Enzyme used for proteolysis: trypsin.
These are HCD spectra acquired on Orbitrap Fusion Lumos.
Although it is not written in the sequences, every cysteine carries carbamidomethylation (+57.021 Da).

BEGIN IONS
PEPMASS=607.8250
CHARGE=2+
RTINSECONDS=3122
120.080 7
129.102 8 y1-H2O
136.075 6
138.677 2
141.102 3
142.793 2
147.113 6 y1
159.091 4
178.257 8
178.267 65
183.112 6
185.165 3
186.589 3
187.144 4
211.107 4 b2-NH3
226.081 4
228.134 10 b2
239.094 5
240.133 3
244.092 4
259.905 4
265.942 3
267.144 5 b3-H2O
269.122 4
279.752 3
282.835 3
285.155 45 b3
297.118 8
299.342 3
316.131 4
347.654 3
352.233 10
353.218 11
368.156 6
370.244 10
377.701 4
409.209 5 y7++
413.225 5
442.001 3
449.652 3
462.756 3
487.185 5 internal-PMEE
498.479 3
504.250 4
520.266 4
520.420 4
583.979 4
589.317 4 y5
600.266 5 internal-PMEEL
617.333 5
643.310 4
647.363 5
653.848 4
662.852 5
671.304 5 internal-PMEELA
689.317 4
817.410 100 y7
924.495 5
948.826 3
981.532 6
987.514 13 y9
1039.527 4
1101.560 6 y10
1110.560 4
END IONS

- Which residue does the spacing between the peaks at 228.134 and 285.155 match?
  The spacing comes out at 57.021. That corresponds to glycine (G), residue mass 57.021.

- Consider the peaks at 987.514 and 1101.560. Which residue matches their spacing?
  A difference of 114.046 is observed; it matches asparagine (N), residue mass 114.043.

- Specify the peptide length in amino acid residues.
  Residues: 11.

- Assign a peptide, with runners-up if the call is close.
  1. INGIPMEELAK [99%]

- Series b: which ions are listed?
  b2 and b3.

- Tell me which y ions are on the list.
  y1, y5, y7, y9 and y10.

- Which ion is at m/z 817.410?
  Peak m/z 817.410 -> y7: the last 7 residues (PMEELAK), charge 1+.

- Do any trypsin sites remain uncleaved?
  It has none.